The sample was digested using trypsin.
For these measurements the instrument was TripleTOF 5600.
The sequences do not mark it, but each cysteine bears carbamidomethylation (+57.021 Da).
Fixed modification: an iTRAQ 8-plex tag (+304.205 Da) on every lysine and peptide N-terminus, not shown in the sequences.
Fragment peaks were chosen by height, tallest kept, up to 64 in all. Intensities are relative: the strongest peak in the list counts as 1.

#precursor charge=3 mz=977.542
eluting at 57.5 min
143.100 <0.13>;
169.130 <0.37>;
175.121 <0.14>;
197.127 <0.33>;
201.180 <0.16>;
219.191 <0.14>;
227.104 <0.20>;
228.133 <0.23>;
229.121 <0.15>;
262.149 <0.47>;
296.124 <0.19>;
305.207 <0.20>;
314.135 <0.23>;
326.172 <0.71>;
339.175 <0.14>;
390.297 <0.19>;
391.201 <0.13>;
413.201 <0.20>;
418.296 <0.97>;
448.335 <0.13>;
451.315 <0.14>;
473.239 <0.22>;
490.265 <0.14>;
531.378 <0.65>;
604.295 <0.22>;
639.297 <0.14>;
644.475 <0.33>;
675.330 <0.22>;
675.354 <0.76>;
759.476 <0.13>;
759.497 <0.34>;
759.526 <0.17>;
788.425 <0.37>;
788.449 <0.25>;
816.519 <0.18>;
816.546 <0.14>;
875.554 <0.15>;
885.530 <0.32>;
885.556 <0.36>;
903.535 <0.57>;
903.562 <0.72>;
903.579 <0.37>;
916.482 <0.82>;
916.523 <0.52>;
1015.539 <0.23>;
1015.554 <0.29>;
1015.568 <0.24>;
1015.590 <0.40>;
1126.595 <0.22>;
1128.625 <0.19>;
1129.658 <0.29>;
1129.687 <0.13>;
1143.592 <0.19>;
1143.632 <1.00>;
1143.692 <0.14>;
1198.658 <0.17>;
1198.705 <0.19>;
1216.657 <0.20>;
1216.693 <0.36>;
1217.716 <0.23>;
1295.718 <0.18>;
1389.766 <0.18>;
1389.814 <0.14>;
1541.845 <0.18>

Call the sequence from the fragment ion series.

In neutral form, the 3+ precursor at m/z 977.542 has a mass of 2929.604 Da.

Starting from water plus a proton (19.018), the y series reads from the C-terminus:
y1 175.121: +156.103 = R
y2 262.149: +87.028 = S
y3 391.201: +129.052 = E
y4 490.265: +99.064 = V
y5 604.295: +114.030 = N
y6 675.330: +71.035 = A
y7 788.425: +113.095 = L/I
y8 916.482: +128.057 = Q
y9 1015.554: +99.072 = V
y ion 1389.766: +374.212 = an unread stretch
Step from the last y ion to MH+: 1540.85 = an unread stretch

b ladder (N-terminus first), start = proton (1.007):
b1 418.296: +417.289 = L/I with the terminal +304.21
b2 531.378: +113.082 = L/I
b3 644.475: +113.097 = L/I
b4 759.497: +115.022 = D
b5 816.519: +57.022 = G
b6 903.535: +87.016 = S
b ion 1216.657: +313.122 = an unread stretch

From b 1216.657, y 1389.766 and the neutral mass: 325.20 = an unread stretch

What the steps support is LLLDGS<gap 313.122><gap 325.20><gap 374.212>VQLANVESR; they leave the rest open. Each L may be isoleucine.

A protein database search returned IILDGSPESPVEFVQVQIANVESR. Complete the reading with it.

Gap 313.122 -> PES (313.127)
Gap 325.20 -> PVE (325.164)
Gap 374.212 -> FVQ (374.195)
Calculated mass 2929.570 Da; observed 2929.604 Da.

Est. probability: 99%
Fragment assignments:
| m/z | ion |
|---|---|
| 418.30 | b_1 |
| 916.48 | y_8 |
| 326.17 | int PVE |
| 531.38 | b_2 |
| 903.54 | b_6 |
| 262.15 | y_2 |
| 788.43 | y_7 |
| 759.50 | b_4 |
| 197.13 | int PV |
| 644.48 | b_3 |
| 885.53 | b_6-H2O |
| 1015.55 | y_9 |
| 1129.66 | b_8 |
| 228.13 | int VQ |
| 314.14 | int SPE |
| 675.33 | y_6 |
| 604.30 | y_5 |
| 1126.60 | y_10-NH3 |
| 473.24 | y_4-NH3 |
| 413.20 | int ESPV |
| 227.10 | int PE |
| 1216.66 | b_9 |
| 1143.59 | y_10 |
| 296.12 | int SPE-H2O |
| 390.30 | a_1 |
| 816.52 | b_5 |
| 1389.77 | y_12 |
| 1295.72 | b_10-H2O |
| 1541.85 | b_12 |
| 1198.66 | b_9-H2O |
| 875.55 | a_6 |
| 490.27 | y_4 |
| 175.12 | y_1 |
| 639.30 | int PESPVE |
| 391.20 | y_3 |